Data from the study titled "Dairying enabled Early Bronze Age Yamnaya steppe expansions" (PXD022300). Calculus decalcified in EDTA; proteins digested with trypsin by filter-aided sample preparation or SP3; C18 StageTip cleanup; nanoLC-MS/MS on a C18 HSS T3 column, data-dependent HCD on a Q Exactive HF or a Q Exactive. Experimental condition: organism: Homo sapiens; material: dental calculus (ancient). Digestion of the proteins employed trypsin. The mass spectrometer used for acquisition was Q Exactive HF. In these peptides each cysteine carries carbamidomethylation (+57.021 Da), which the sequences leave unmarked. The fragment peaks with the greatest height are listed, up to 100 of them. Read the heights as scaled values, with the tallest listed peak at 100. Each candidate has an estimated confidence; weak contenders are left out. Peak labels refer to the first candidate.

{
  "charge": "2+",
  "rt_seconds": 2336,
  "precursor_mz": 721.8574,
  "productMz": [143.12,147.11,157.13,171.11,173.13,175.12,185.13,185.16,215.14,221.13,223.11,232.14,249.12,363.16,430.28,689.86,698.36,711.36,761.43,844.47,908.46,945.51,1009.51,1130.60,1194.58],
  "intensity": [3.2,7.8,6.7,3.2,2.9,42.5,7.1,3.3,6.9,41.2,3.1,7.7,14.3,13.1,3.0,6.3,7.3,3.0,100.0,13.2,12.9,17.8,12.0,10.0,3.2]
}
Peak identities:
175.12  y1 +R
232.14  y2 +G
430.28  y4 +VV
761.43  y7 +PAY
908.46  y8 +M(+15.99)
1009.51  y9 +T
1194.58  y11 +NA
249.12  b2 +TF
363.16  b3 +N
844.47  y8-CH4SO
945.51  y9-CH4SO
1130.60  y11-CH4SO
221.13  a2
689.86  precursor-CH4SO++
Assignment: TFNATM(+15.99)PAYVVGR
Est. probability: 99%
PTMs: oxidation on M6
Chemical formula: C64H99N17O19S
Monoisotopic mass: 1441.7024 Da
Mass error: -1.5 ppm
Explained intensity: 85%
Observed mass: 1441.700 Da